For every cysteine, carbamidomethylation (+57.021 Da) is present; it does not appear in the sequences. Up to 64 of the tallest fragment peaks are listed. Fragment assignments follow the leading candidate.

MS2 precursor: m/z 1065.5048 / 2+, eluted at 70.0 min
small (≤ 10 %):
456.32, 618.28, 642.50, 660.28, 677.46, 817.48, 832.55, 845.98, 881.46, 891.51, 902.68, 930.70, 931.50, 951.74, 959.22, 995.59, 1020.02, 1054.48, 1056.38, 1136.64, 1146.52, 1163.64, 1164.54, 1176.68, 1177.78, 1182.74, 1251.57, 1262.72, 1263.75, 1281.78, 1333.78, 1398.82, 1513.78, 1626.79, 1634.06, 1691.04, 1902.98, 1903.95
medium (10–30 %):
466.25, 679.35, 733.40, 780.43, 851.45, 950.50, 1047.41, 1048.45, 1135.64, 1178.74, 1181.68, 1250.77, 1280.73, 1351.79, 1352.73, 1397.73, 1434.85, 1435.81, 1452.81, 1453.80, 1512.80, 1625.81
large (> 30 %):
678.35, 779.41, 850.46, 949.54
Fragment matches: y4 = 466.25, y6 = 678.35, y7 = 779.41, y8 = 850.46, y9 = 949.54, y10 = 1048.45, y11 = 1135.64, y12 = 1250.77, y13 = 1397.73, y14 = 1512.80, y15 = 1625.81, y18 = 1902.98, b6 = 618.28, b7 = 733.40, b9 = 995.59, b11 = 1181.68, b12 = 1280.73, b13 = 1351.79, b14 = 1452.81, y6-H2O = 660.28, y9-H2O = 931.50, b11-H2O = 1163.64, b12-H2O = 1262.72, b13-H2O = 1333.78, b14-H2O = 1434.85, a10 = 1054.48, y6 iso1 = 679.35, y7 iso1 = 780.43, y8 iso1 = 851.45, y9 iso1 = 950.50, y11 iso1 = 1136.64, b11-H2O iso1 = 1164.54, b11 iso1 = 1182.74, y12 iso1 = 1251.57, b12 iso1 = 1281.78, b13 iso1 = 1352.73, y13 iso1 = 1398.82, b14-H2O iso1 = 1435.81, b14 iso1 = 1453.80, y14 iso1 = 1513.78, y15 iso1 = 1626.79, y18 iso1 = 1903.95
Match: VQGGYLDFDSVVATPDMMGK (99%)
PTMs: none
Calculated monoisotopic mass: 2128.9809 Da
Error: +6.6 ppm
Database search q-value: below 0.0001
Protein's organism: Cutibacterium granulosum
Neutral mass: 2128.995 Da

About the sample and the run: The sample comes from Cutibacterium granulosum DSM 20700. Protease used: trypsin. The mass spectrometer used was Orbitrap Fusion Lumos, with CID as the fragmentation method. Fragment tolerance: 0.5 m/z.